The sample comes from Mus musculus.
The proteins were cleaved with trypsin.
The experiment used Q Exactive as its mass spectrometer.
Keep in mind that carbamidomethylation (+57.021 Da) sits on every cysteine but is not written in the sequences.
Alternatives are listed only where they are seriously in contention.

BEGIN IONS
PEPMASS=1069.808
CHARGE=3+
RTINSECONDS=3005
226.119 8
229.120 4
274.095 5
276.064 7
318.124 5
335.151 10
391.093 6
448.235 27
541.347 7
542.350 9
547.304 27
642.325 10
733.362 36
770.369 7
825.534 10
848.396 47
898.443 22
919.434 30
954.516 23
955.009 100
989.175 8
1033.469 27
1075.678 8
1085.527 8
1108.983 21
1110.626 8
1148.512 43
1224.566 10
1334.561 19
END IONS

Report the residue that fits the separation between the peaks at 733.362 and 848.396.
Gap of 115.034 observed, consistent with residue mass 115.027 for aspartate (D).

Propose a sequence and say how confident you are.
VELYHAGQWGTICDDQWDNADADVICR [confident]

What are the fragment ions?
- b2, 229.120
- CD internal, 276.064
- y2-NH3, 318.124
- y2, 335.151
- CDD internal, 391.093
- y3, 448.235
- y4, 547.304
- b5, 642.325
- y6, 733.362
- y7, 848.396
- b8, 898.443
- y8, 919.434
- y9, 1033.469
- y10, 1148.512
- b11-H2O, 1224.566